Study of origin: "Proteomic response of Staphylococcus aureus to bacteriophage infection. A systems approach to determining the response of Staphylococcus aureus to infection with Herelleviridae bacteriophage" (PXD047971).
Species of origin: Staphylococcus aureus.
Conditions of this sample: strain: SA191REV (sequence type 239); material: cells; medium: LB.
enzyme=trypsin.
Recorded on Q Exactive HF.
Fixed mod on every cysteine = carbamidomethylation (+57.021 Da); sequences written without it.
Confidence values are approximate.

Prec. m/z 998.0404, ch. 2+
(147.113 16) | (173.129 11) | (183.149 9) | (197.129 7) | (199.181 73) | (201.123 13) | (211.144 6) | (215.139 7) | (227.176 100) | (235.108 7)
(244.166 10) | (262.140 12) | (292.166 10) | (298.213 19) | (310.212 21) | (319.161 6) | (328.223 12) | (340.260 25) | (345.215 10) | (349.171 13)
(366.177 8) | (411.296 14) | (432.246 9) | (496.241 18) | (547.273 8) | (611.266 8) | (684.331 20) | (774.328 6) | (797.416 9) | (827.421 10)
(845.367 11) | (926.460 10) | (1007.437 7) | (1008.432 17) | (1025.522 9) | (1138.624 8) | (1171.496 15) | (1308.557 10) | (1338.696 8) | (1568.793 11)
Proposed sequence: LLTVTEAELVEIHDIGDK, very strong, 99%
Calculated mass: 1994.0572 Da; Mass error: +4.5 ppm; Backbone bonds with an ion: 13 of 17; Neutral mass: 1994.066 Da
Peaks accounted for:
* 147.113 = y1
* 173.129 = int. TV-CO
* 197.129 = int. LT-H2O
* 199.181 = a2
* 201.123 = int. TV
* 215.139 = int. LT
* 227.176 = b2
* 262.140 = y2
* 310.212 = b3-H2O
* 319.161 = y3
* 328.223 = b3
* 366.177 = int. IHD
* 432.246 = y4
* 547.273 = y5
* 684.331 = y6
* 797.416 = y7
* 926.460 = y8
* 1025.522 = y9
* 1338.696 = y12
* 1568.793 = y14